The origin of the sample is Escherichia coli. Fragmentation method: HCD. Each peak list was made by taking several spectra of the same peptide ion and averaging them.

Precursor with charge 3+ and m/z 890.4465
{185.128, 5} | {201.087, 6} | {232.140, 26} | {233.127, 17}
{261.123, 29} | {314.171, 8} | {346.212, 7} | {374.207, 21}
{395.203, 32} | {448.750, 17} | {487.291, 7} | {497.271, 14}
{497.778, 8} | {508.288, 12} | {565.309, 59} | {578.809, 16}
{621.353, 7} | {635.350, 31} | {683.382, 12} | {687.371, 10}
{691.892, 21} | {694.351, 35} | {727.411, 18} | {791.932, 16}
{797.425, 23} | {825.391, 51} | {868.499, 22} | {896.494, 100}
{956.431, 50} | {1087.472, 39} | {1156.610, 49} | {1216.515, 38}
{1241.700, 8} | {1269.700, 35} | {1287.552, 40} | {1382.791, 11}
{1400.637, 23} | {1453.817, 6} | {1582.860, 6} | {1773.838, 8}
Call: RVLQADNVPYILAEMMMEGLYGR
Confidence in the match: 0.99
Other possibilities: -
Modifications: none | Calculated mass: 2668.3175 Da | Matched intensity: 95% | Protein: Glutaminase 1 (glsA1, P77454) | Protein's organism: Escherichia coli | Residues the ladder does not order: R1-D6, P9-Y10, G22-R23
Marked peaks: {"232.14": "y2", "395.20": "y3", "508.29": "y4", "565.31": "y5", "694.35": "y6", "825.39": "y7", "956.43": "y8", "1087.47": "y9", "1216.52": "y10", "1287.55": "y11", "1400.64": "y12", "1773.84": "y15", "683.38": "b6", "797.43": "b7", "896.49": "b8", "448.75": "b8^2", "1156.61": "b10", "578.81": "b10^2", "1269.70": "b11", "635.35": "b11^2", "691.89": "b12^2", "1453.82": "b13", "727.41": "b13^2", "1582.86": "b14", "791.93": "b14^2", "868.50": "a8", "1241.70": "a11", "185.13": "int(LA)", "201.09": "int(AE)", "233.13": "int(PY-CO)", "261.12": "int(PY)", "314.17": "int(LAE)", "374.21": "int(PYI)", "487.29": "int(PYIL)", "687.37": "int(PYILAE)"}